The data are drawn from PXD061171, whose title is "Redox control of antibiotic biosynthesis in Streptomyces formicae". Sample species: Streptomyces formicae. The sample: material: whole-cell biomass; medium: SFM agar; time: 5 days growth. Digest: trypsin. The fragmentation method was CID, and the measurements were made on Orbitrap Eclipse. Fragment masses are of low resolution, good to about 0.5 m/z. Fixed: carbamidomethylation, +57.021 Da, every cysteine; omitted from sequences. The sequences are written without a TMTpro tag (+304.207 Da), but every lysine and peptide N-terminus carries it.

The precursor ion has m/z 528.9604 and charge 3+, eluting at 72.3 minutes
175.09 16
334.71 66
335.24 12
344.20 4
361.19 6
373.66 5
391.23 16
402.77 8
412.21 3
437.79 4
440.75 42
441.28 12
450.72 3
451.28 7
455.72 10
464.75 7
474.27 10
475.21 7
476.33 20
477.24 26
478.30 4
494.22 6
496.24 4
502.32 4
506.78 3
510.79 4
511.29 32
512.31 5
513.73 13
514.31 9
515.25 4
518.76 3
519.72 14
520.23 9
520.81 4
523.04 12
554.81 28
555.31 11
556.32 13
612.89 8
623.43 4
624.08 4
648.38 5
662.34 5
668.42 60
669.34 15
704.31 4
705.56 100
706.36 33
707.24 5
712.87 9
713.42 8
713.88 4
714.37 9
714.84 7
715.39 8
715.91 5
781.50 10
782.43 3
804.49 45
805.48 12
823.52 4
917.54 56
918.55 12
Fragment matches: 175.09 y1+, 334.71 y6++, 344.20 y3-NH3+, 361.19 y3+, 391.23 y7++, 440.75 y8++, 474.27 y4+, 477.24 b2+, 478.30 b2+ isotope, 514.31 y5-NH3+, 523.04 prec-H2O+++, 554.81 y10++, 556.32 b8++, 648.38 b10++, 668.42 y6+, 669.34 y6+ isotope, 705.56 b4+, 706.36 b4+ isotope, 781.50 y7+, 782.43 y7+ isotope, 804.49 b5+, 805.48 b5+ isotope, 917.54 b6+, 918.55 b6+ isotope
Sequences that fit:
- GDLDVLHGLADR - 99%
Modifications: only the fixed ones
Molecular formula: C62[13C]7H114N18[15N]2O22
Error: +0.1 ppm
Share of listed intensity explained: 67%
From protein: Assimilatory nitrate reductase large subunit (KY5_2530, A0A291Q7M0)
Precursor neutral mass: 1583.859 Da
Order taken from the database: G1-D2, L3-D4, H7-G8